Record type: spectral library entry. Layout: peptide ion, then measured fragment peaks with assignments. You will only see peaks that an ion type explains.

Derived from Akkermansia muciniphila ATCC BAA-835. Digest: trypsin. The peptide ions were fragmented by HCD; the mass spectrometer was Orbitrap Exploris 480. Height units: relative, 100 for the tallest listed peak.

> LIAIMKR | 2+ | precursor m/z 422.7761
m/z 175.119 (15) y1+
m/z 199.181 (41) a2+
m/z 227.176 (12) b2+
m/z 298.213 (4) b3+
m/z 309.691 (11) y5++
m/z 366.235 (7) y6++
m/z 434.255 (12) y3+
m/z 547.338 (15) y4+
m/z 601.354 (3) y5-NH3+
m/z 618.376 (100) y5+
m/z 731.461 (12) y6+
Certainty: 99%

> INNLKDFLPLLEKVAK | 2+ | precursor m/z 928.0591
m/z 120.081 (25) Imm-F
m/z 129.102 (88) y1-H2O+
m/z 200.139 (15) a2+
m/z 228.134 (51) b2+
m/z 229.093 (14) internal NN
m/z 317.218 (21) y3+
m/z 342.177 (100) b3+
m/z 427.267 (22) a4+
m/z 445.314 (24) y4+
m/z 455.262 (30) b4+
m/z 581.367 (21) internal PLLEK
m/z 698.385 (26) b6+
m/z 814.495 (17) y14++
m/z 819.493 (22) b14++
m/z 819.989 (28) b14++ 13C
m/z 845.455 (24) b7+
m/z 871.518 (18) y15++
m/z 872.019 (22) y15++ 13C
m/z 897.579 (87) y8+
m/z 919.549 (29) precursor-NH3++
m/z 958.539 (44) b8+
m/z 1010.667 (24) y9+
m/z 1157.728 (25) y10+
m/z 1272.758 (57) y11+
m/z 1400.859 (38) y12+
m/z 1401.852 (38) y12+ 13C
Certainty: 99%

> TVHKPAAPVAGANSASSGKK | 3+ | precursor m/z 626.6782
m/z 110.071 (19) Imm-H
m/z 129.102 (100) y1-H2O+
m/z 147.113 (12) y1+
m/z 169.134 (16) internal PV-CO
m/z 173.129 (34) a2+
m/z 186.123 (11) internal GK
m/z 197.128 (10) internal PV
m/z 201.123 (10) b2+
m/z 240.134 (15) internal PAA
m/z 266.161 (24) internal HK
m/z 338.183 (25) b3+
m/z 401.733 (63) b8++
m/z 451.266 (43) b9++
m/z 466.277 (17) b4+
m/z 486.785 (24) b10++
m/z 489.255 (19) y11++
m/z 506.296 (16) y5+
m/z 515.297 (16) b11++
m/z 550.814 (12) b12++
m/z 559.970 (17) y18+++
m/z 577.331 (19) y6+
m/z 587.319 (25) y13++
m/z 664.364 (27) y7+
m/z 705.407 (39) b7+
m/z 706.878 (36) y16++
m/z 770.927 (16) y17++
m/z 778.408 (42) y8+
m/z 849.445 (20) y9+
m/z 901.526 (14) b9+
m/z 906.465 (75) y10+
m/z 977.503 (84) y11+
m/z 1076.572 (13) y12+
m/z 1173.624 (13) y13+
Certainty: 99%